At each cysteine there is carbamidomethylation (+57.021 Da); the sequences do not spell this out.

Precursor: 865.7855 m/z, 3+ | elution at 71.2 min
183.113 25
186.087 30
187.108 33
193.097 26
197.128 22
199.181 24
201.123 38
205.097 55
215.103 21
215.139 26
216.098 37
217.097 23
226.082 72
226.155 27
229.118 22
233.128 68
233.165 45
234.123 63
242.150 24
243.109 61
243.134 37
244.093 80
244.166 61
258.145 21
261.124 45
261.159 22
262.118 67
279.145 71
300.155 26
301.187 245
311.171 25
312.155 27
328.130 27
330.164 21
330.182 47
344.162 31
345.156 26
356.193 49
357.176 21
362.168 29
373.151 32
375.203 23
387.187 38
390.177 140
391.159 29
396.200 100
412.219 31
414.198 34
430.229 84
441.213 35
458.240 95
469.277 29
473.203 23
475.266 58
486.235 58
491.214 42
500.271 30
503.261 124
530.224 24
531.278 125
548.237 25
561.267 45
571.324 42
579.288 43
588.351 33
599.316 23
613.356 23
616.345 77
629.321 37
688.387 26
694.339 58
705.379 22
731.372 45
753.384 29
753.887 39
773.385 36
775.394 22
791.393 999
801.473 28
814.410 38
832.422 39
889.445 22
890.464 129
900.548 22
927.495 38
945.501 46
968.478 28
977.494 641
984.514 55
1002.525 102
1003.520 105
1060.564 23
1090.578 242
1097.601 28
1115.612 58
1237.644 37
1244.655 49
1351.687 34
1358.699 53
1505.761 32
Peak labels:
- 244.17: y2 +PK
- 301.19: y3 +G
- 430.23: y4 +E
- 531.28: y5 +T
- 694.34: y6 +Y
- 791.39: y7 +P
- 396.20: y7++
- 890.46: y8 +V
- 977.49: y9 +S
- 1090.58: y10 +I
- 1237.64: y11 +F
- 1351.69: y12 +N
- 205.10: b2 +FG
- 262.12: b3 +G
- 390.18: b4 +Q
- 503.26: b5 +I
- 616.35: b6 +L
- 731.37: b7 +D
- 832.42: b8 +T
- 945.50: b9 +L
- 1002.53: b10 +G
- 1115.61: b11 +I
- 1244.66: b12 +E
- 1358.70: b13 +N
- 1505.76: b14 +F
- 226.16: y2-H2O
- 412.22: y4-H2O
- 773.39: y7-H2O
- 373.15: b4-NH3
- 486.24: b5-NH3
- 599.32: b6-NH3
- 814.41: b8-H2O
- 927.50: b9-H2O
- 984.51: b10-H2O
- 1097.60: b11-H2O
- 234.12: a3
- 475.27: a5
- 588.35: a6
- 183.11: internal-IS-H2O
- 186.09: internal-GQ
- 187.11: internal-SV
- 197.13: internal-VP
- 201.12: internal-IS
- 215.14: internal-TL
- 216.10: internal-EN-CO
- 226.08: internal-EN-H2O
- 229.12: internal-LD
- 233.13: internal-PY-CO
- 233.17: internal-FI-CO
- 242.15: internal-QI
- 243.11: internal-GGQ
- 243.13: internal-IE
- 244.09: internal-EN
- 261.12: internal-PY
- 261.16: internal-FI
- 300.16: internal-GIE
- 312.16: internal-LDT-H2O
- 330.16: internal-LDT
- 356.19: internal-GGQI
- 357.18: internal-IEN
- 375.20: internal-NFI
- 387.19: internal-DTLG
- 391.16: internal-ENF
- 414.20: internal-GIEN
- 491.21: internal-PYTE
- 548.24: internal-PYTEG
- 1003.52: b10 isotope
Best candidate: FGGQILDTLGIENFISVPYTEGPK 99%
Modifications: none
Chemical formula: C120H183N27O37
Monoisotopic mass: 2594.3268 Da
Error: +3.0 ppm
Backbone bonds with an ion: 21 of 23
Protein's organism: Acetivibrio thermocellus

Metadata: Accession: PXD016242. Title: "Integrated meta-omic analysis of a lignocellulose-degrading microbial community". Sample conditions: organism: SEM1b microbial consortium (Ruminiclostridium thermocellum, Coprothermobacter proteolyticus, Methanothermobacter thermautotrophicus and others); material: cells from culture; medium: spruce cellulose medium; time: 23 h. Enzyme used for proteolysis: trypsin. Tandem mass spectra were obtained on Q Exactive by means of HCD fragmentation.